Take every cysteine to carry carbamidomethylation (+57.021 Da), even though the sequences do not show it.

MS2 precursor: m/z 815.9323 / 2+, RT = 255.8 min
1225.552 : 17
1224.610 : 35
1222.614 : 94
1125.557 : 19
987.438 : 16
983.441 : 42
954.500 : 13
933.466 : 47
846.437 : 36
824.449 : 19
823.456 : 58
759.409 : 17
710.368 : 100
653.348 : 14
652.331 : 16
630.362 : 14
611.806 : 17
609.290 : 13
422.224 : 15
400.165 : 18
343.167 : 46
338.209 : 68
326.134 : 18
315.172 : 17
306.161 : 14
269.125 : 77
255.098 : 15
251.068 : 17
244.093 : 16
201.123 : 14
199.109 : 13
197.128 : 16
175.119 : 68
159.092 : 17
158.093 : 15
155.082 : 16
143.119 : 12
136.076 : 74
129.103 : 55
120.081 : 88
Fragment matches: {"120.08": "F immonium", "155.08": "int. PG", "158.09": "y1-NH3", "175.12": "y1", "197.13": "a2", "269.13": "int. PGN", "338.21": "b3", "400.17": "int. PGNM", "611.81": "y11^2", "653.35": "y5", "710.37": "y6", "823.46": "y7", "954.50": "y8", "1125.56": "y10", "1222.61": "y11"}
Best hit: (pyro)-QLLAPGNMLGSFMIR
Estimated confidence: high, 99%
Formula: C73H119N19O19S2
Calculated mass: 1629.8371 Da
Share of listed intensity explained: 52%
Backbone bonds with an ion: 8 of 14
Source protein: Tyrosine-protein kinase HCK (HCK, P08631)
Measured neutral mass: 1629.850 Da

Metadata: Sample organism: Homo sapiens. Experimental condition: material: colon mucosa biopsy (sigmoid); clinical group: ulcerative colitis (non-inflamed tissue); method: nanoLC C18, Q Exactive Plus, positive DDA, label-free. The digest was prepared with trypsin. The method of fragmentation was HCD.